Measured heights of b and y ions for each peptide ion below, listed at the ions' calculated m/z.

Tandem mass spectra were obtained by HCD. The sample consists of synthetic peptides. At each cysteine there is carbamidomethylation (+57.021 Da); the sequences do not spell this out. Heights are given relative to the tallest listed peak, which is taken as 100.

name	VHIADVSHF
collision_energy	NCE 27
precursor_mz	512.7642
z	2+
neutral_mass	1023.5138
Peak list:
  166.086  6 y1+
  237.135  98 b2+
  303.145  16 y2+
  350.219  28 b3+
  390.177  9 y3+
  430.225  16 b8++
  463.230  71 y8++
  489.246  11 y4+
  536.283  4 b5+
  604.273  9 y5+
  635.351  3 b6+
  675.310  52 y6+
  722.383  10 b7+
  788.394  100 y7+
  925.453  2 y8+

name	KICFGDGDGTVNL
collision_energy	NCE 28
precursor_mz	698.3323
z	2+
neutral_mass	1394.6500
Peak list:
  132.102  10 y1+
  242.186  6 b2+
  246.145  100 y2+
  345.213  10 y3+
  402.217  16 b3+
  447.195  4 b8++
  475.705  2 b9++
  526.229  20 b10++
  549.285  13 b4+
  575.763  6 b11++
  606.307  4 b5+
  632.785  4 b12++
  675.331  3 y7+
  721.334  16 b6+
  778.355  3 b7+
  847.379  3 y9+
  893.382  18 b8+
  950.404  14 b9+
  994.448  2 y10+
  1051.451  55 b10+
  1150.520  62 b11+
  1154.478  1 y11+
  1264.563  6 b12+

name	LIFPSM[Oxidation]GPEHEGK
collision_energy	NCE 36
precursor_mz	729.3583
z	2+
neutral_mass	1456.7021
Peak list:
  147.113  5 y1+
  204.134  25 y2+
  227.175  100 b2+
  333.177  12 y3+
  374.244  3 b3+
  377.180  1 y7++
  450.698  6 y8++
  470.236  30 y4+
  494.214  14 y9++
  542.740  61 y10++
  599.278  3 y5+
  616.274  21 y11++
  696.331  21 y6+
  753.353  54 y7+
  900.388  17 y8+
  987.420  32 y9+
  1084.473  45 y10+
  1231.541  11 y11+

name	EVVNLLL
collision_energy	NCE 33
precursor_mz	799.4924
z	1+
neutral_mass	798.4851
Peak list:
  229.118  61 b2+
  245.186  13 y2+
  328.187  24 b3+
  442.230  65 b4+
  555.314  100 b5+
  668.398  10 b6+

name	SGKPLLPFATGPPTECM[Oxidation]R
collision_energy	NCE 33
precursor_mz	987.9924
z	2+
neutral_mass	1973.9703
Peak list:
  175.119  6 y1+
  273.156  11 b3+
  370.208  9 b4+
  482.185  5 y3+
  483.293  26 b5+
  596.377  100 b6+
  690.308  14 y12++
  746.850  3 y13++
  809.328  3 y6+
  851.918  8 y15++
  906.381  18 y7+
  911.535  6 b9+
  963.402  17 y8+
  1012.583  5 b10+
  1064.450  15 y9+
  1069.604  5 b11+
  1135.487  9 y10+
  1282.555  5 y11+
  1379.608  91 y12+
  1492.692  8 y13+
  1702.829  6 y15+

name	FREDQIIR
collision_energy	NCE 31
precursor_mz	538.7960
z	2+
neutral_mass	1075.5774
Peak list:
  175.119  100 y1+
  288.203  11 y2+
  304.177  10 b2+
  338.656  9 b5++
  395.198  6 b6++
  401.287  8 y3+
  433.219  6 b3+
  465.262  8 y7++
  529.346  97 y4+
  548.246  93 b4+
  644.373  23 y5+
  676.305  48 b5+
  773.415  71 y6+
  789.389  67 b6+
  902.473  54 b7+

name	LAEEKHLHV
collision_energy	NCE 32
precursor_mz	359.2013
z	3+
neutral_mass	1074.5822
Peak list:
  118.086  24 y1+
  185.128  11 b2+
  253.148  5 y4++
  255.145  100 y2+
  314.171  11 b3+
  317.195  4 y5++
  368.229  21 y3+
  381.716  9 y6++
  481.756  15 y8++
  505.288  28 y4+
  633.383  14 y5+
  708.367  18 b6+
  762.426  13 y6+
  891.468  4 y7+

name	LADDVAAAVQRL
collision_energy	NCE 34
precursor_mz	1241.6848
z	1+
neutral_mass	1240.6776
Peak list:
  185.128  2 b2+
  288.203  4 y2+
  300.155  3 b3+
  415.182  14 b4+
  416.262  7 y3+
  514.251  7 b5+
  515.330  4 y4+
  585.288  10 b6+
  586.367  6 y5+
  656.325  15 b7+
  657.404  5 y6+
  727.362  14 b8+
  728.441  6 y7+
  826.430  4 b9+
  827.510  88 y8+
  942.537  59 y9+
  1057.564  4 y10+
  1110.590  12 b11+
  1128.601  100 y11+

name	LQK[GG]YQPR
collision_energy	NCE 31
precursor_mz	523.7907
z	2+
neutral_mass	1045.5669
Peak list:
  175.119  8 y1+
  242.150  27 b2+
  272.172  53 y2+
  400.230  21 y3+
  467.249  11 y6++
  484.288  15 b3+
  563.294  56 y4+
  805.432  100 y5+
  933.490  12 y6+

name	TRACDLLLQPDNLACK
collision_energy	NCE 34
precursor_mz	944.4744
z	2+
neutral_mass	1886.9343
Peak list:
  147.113  23 y1+
  307.143  43 y2+
  378.181  20 y3+
  491.265  7 y4+
  604.251  31 b5+
  605.308  8 y5+
  717.335  10 b6+
  755.888  6 b13++
  817.387  32 y7+
  830.419  32 b7+
  943.503  37 b8+
  945.446  6 y8+
  1058.530  8 y9+
  1071.562  100 b9+
  1283.641  22 b11+
  1284.698  5 y11+
  1397.684  13 b12+
  1581.805  10 b14+

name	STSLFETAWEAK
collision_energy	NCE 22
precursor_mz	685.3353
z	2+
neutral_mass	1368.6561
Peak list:
  147.113  7 y1+
  189.087  31 b2+
  218.150  15 y2+
  276.119  18 b3+
  347.193  17 y3+
  353.182  5 y6++
  389.203  23 b4+
  491.237  10 y8++
  533.272  24 y4+
  536.271  13 b5+
  547.779  4 y9++
  591.295  18 y10++
  604.309  18 y5+
  641.819  3 y11++
  665.314  6 b6+
  705.357  37 y6+
  766.362  3 b7+
  834.399  65 y7+
  837.399  4 b8+
  981.468  100 y8+
  1023.478  3 b9+
  1094.552  16 y9+
  1152.521  2 b10+
  1181.584  32 y10+
  1223.558  2 b11+